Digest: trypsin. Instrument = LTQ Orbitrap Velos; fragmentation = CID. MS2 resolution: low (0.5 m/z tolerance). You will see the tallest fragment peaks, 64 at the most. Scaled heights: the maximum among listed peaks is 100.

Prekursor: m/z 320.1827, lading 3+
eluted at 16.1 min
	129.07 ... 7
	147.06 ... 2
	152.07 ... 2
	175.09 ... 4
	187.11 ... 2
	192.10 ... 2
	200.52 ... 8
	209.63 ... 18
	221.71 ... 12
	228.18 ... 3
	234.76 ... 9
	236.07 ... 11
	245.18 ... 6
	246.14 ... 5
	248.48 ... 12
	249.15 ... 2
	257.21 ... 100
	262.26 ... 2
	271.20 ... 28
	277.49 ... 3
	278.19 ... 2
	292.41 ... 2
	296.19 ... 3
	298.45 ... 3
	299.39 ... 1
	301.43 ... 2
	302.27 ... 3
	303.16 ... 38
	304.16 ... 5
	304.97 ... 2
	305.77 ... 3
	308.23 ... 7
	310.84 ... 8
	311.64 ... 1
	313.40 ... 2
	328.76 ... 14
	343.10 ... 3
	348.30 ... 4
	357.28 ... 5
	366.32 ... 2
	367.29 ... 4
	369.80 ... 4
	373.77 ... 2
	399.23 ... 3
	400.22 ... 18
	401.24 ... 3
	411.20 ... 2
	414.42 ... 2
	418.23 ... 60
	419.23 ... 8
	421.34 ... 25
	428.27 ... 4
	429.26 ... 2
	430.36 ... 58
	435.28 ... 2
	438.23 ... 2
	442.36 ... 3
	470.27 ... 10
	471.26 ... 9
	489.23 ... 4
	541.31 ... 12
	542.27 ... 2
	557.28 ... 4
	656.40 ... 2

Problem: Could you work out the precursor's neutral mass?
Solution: By the relation M = (m/z − 1.00728) × 3, M is 957.526 Da.

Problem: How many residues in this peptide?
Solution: The peptide has 9 residues.

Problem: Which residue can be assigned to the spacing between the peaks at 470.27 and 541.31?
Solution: The spacing comes out at 71.04. That corresponds to alanine (A), residue mass 71.04.

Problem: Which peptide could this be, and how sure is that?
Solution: VKELADGAR [very high, 99%]

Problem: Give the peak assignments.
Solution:
175.09 → y1
303.16 → y3
418.23 → y4
209.63 → y4^2
489.23 → y5
245.18 → y5^2
366.32 → y7^2
430.36 → y8^2
470.27 → b4
541.31 → b5
271.20 → b5^2
656.40 → b6
328.76 → b6^2
400.22 → y4-H2O
421.34 → y8-H2O^2
236.07 → y5-H2O^2 or b4^2
401.24 → y4-H2O iso1
419.23 → y4 iso1
542.27 → b5 iso1

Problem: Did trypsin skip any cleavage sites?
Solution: The chain stayed uncut after K2, which makes 1.

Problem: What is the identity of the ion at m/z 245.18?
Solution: m/z 245.18 is assigned as y5^2, that is, the last 5 residues (ADGAR), charge 2+.